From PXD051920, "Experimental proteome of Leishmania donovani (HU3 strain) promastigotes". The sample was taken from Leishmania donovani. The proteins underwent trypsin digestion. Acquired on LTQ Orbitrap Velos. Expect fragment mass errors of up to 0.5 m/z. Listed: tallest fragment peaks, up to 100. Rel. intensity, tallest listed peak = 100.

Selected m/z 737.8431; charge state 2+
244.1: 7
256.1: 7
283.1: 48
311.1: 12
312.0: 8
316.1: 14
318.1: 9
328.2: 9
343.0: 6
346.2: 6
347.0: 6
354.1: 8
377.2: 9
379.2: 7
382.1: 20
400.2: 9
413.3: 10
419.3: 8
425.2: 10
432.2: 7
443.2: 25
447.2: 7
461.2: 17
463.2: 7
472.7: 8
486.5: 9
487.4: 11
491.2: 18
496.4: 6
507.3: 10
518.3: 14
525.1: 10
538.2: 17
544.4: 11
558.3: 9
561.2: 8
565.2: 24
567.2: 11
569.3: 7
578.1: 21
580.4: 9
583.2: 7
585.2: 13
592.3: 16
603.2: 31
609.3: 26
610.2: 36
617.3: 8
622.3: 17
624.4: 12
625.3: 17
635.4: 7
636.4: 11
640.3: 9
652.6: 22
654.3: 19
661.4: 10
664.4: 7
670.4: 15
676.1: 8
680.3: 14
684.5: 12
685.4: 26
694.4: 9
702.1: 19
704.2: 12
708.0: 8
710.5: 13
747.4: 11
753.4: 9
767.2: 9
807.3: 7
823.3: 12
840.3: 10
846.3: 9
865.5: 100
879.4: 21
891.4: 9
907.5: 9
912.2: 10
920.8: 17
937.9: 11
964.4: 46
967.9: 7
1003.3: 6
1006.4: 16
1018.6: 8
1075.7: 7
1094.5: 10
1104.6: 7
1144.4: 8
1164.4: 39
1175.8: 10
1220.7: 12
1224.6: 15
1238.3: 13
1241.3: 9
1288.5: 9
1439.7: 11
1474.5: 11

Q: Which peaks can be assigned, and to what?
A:
- 491.2: y(4)
- 578.1: y(5) +S
- 318.1: y(6)++ +G
- 865.5: y(8) +E(me)S
- 964.4: y(9) +V
- 1164.4: y(11) +AE
- 583.2: y(11)++
- 311.1: b(2) +YF
- 382.1: b(3) +A
- 610.2: b(5) +EV
- 753.4: b(6) +E(me)
- 840.3: b(7) +S
- 561.2: y(5)-NH3
- 704.2: y(7)-H2O
- 592.3: b(5)-H2O
- 879.4: b(8)-H2O
- 283.1: a(2)
- 354.1: a(3)

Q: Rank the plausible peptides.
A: YFAEVE(me)SGSDTQK 0.90

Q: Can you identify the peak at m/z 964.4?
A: For m/z 964.4, the assignment is y(9): the last 9 residues (VESGSDTQK), charge 1+.

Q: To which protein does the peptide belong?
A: 14-3-3 family protein (CGC20_30740, A0A504WYN5), residues 137 to 149 (shared; other genes: 2).